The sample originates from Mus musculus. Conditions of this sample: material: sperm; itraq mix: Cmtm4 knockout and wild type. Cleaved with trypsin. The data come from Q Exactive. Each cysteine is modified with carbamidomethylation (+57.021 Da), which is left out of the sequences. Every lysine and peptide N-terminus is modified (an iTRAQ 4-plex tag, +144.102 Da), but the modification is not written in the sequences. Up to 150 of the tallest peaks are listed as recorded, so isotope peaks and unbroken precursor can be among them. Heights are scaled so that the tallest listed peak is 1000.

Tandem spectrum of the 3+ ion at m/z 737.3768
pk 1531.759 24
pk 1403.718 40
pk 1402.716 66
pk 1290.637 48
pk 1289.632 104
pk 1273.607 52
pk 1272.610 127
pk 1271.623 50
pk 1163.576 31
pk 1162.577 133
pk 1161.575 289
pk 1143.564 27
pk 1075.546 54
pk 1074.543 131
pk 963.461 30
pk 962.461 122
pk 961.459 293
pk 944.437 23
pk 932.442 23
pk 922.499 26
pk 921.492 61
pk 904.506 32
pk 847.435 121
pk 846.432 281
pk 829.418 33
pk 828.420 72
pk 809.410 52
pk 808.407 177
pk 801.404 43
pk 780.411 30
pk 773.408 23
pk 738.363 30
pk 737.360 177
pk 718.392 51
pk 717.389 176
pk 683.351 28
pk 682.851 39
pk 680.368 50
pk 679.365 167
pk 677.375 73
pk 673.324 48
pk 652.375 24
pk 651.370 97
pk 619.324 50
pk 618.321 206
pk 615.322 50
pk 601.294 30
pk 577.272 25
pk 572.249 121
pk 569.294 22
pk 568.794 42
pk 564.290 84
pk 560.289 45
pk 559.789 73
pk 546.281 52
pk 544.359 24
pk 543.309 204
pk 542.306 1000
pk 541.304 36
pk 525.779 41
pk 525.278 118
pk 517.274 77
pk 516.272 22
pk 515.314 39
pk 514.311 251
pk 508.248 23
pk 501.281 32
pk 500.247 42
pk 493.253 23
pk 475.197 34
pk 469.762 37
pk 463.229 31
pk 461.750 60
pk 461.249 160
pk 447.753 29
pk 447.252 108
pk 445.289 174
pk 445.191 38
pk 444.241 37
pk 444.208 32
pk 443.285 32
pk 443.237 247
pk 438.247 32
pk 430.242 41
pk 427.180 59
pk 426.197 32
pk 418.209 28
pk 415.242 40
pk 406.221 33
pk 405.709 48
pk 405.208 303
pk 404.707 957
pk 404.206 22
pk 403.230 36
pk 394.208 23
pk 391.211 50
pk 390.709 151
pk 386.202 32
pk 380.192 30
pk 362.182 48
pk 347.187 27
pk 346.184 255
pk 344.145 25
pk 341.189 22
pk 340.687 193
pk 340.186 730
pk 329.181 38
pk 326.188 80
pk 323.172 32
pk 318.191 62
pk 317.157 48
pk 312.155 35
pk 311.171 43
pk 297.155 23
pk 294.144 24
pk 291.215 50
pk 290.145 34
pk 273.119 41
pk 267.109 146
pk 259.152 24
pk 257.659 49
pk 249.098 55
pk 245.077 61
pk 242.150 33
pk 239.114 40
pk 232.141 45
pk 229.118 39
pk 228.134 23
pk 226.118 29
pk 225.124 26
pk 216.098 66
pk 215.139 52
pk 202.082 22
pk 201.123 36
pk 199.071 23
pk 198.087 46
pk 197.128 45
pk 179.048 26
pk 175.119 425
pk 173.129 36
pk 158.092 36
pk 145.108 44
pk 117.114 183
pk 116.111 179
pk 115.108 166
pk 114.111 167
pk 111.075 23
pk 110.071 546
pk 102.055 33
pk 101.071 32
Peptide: SNPVHEIQSLDEVTNLDR - near certain, 99%
PTMs: only the fixed ones
Formula: C90[13C]3H152N27[15N]O34
Calculated mass: 2209.1097 Da
Matched intensity: 83%
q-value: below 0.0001
Source protein: Endoplasmic reticulum resident protein 44 (Erp44, Q9D1Q6)
Position in protein: 141-158
Protein's organism: Mus musculus
Observed mass: 2209.109 Da
Residues whose order the peaks leave open: none
Labelled peaks:
101.071: Imm-Q
102.055: Imm-E
110.071: Imm-H
111.075: Imm-H isotope
114.111: tag reporter
115.108: tag reporter
116.111: tag reporter
117.114: tag reporter
145.108: cleaved tag
158.092: y1-NH3
173.129: internal-SL-CO
175.119: y1
197.128: internal-PV
198.087: internal-QS-H2O
201.123: internal-SL
216.098: internal-QS
228.134: internal-NL
229.118: internal-LD
232.141: b1
239.114: internal-HE-CO
242.150: internal-IQ
245.077: internal-DE
249.098: internal-HE-H2O
267.109: internal-HE
273.119: y2-NH3
290.145: y2
311.171: internal-NPV
318.191: a2
329.181: internal-IQS
340.186: b5++
340.687: b5++ isotope
341.189: b5++ 2nd isotope
344.145: internal-DEV
346.184: b2
347.187: b2 isotope
362.182: internal-HEI-H2O
380.192: internal-HEI
386.202: y3-NH3
403.230: y3
404.707: b6++
405.208: b6++ isotope
405.709: b6++ 2nd isotope
415.242: a3
443.237: b3
444.208: internal-QSLD
444.241: b3 isotope
445.191: internal-SLDE
461.249: b7++
461.750: b7++ isotope
463.229: internal-PVHE
500.247: y4-NH3
508.248: internal-HEIQ
514.311: a4
515.314: a4 isotope
516.272: b8-H2O++
517.274: y4
525.278: b8++
525.779: b8++ isotope
542.306: b4
543.309: b4 isotope
559.789: b9-H2O++
560.289: b9-H2O++ isotope
568.794: b9++
569.294: b9++ isotope
601.294: y5-NH3
618.321: y5
619.324: y5 isotope
651.370: a5
652.375: a5 isotope
679.365: b5
680.368: b5 isotope
682.851: b11++
683.351: b11++ isotope
717.389: y6
718.392: y6 isotope
780.411: a6
808.407: b6
809.410: b6 isotope
828.420: y7-H2O
829.418: y7-H2O isotope
846.432: y7
847.435: y7 isotope
921.492: b7
922.499: b7 isotope
944.437: y8-NH3
961.459: y8
962.461: y8 isotope
963.461: y8 2nd isotope
1074.543: y9
1075.546: y9 isotope
1143.564: y10-H2O
1161.575: y10
1162.577: y10 isotope
1163.576: y10 2nd isotope
1271.623: y11-H2O
1272.610: y11-NH3
1273.607: y11-NH3 isotope
1289.632: y11
1290.637: y11 isotope
1402.716: y12
1403.718: y12 isotope
1531.759: y13